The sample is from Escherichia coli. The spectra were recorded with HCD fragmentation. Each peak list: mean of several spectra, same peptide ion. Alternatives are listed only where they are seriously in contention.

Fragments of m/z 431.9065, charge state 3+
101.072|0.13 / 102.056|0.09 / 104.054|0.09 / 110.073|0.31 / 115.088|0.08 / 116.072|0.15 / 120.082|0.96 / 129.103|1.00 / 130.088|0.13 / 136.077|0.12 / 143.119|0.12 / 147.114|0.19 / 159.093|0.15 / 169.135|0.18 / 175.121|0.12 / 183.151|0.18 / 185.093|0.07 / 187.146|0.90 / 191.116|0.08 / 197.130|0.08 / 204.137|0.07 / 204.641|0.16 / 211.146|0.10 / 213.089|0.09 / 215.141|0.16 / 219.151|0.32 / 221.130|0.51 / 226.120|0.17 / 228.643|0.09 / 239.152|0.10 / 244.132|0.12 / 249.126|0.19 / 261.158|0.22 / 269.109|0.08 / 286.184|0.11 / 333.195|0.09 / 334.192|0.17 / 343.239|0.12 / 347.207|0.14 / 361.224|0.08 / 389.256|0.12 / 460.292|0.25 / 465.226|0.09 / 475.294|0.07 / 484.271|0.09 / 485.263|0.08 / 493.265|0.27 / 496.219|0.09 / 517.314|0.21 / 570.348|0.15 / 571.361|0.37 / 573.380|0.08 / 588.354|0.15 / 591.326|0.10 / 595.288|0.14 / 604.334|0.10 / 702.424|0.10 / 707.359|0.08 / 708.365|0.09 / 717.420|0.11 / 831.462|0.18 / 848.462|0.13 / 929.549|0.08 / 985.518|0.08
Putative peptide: TITFEEIAGKGK
How sure: firm
Molecular formula: C58H96N14O19; Backbone bonds with an ion: 8 of 11; Species: Escherichia coli; Stretches of unproven order: T1-I2, T3-F4, G9-K10
What each peak is: 102.056 Imm-E, 120.082 Imm-F, 129.103 y1-H2O, 130.088 y1-NH3, 147.114 y1, 187.146 a2, 197.130 b2-H2O, 204.137 y2, 215.141 b2, 389.256 y4, 460.292 y5, 573.380 y6, 702.424 y7, 831.462 y8